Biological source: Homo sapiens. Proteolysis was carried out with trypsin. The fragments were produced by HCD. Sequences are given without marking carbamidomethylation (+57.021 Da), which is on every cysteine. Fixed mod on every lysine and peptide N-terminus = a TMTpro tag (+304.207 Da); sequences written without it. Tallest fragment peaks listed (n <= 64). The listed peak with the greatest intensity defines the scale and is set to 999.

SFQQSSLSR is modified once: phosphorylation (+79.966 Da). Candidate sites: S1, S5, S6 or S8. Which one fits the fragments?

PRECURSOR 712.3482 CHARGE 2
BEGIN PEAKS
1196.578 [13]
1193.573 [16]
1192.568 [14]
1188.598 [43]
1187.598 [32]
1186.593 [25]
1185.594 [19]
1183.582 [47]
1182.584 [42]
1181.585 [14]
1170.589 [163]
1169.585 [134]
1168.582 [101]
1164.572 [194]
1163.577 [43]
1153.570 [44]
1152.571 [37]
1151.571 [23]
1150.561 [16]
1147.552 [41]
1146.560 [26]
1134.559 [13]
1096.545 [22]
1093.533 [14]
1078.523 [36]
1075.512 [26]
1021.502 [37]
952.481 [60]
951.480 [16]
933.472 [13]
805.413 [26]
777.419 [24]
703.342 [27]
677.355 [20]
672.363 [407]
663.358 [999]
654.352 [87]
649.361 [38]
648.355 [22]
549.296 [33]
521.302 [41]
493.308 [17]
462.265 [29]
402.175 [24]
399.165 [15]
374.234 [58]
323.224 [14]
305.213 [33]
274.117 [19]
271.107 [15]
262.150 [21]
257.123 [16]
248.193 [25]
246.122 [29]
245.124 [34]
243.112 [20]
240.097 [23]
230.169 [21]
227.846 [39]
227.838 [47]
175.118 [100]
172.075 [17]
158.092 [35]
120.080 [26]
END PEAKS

There is a fit between y5 at 549.296, y7 at 805.413 and y8 at 952.481 and S1, and none between y5 at 549.296, y7 at 805.413 and y8 at 952.481 and S5. y4 at 462.265, y5 at 549.296 and y8 at 952.481 can be explained by S1 but not by S6. Fits S1, not S8: y4 at 462.265, y5 at 549.296 and y7 at 805.413. S1 bears the modification, and the peptide is S[Phospho]FQQSSLSR.

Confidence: 99%
Labelled peaks: 120.08 [Imm-F]; 158.09 [y1-NH3]; 175.12 [y1]; 245.12 [y2-NH3]; 257.12 [internal QQ]; 262.15 [y2]; 305.21 [intact tag]; 462.27 [y4]; 521.30 [b2-H3PO4]; 549.30 [y5]; 649.36 [b3-H3PO4]; 663.36 [precursor-H3PO4 2+]; 677.36 [y6]; 703.34 [precursor-H2O 2+]; 777.42 [b4-H3PO4]; 805.41 [y7]; 951.48 [b6-H3PO4]; 952.48 [y8]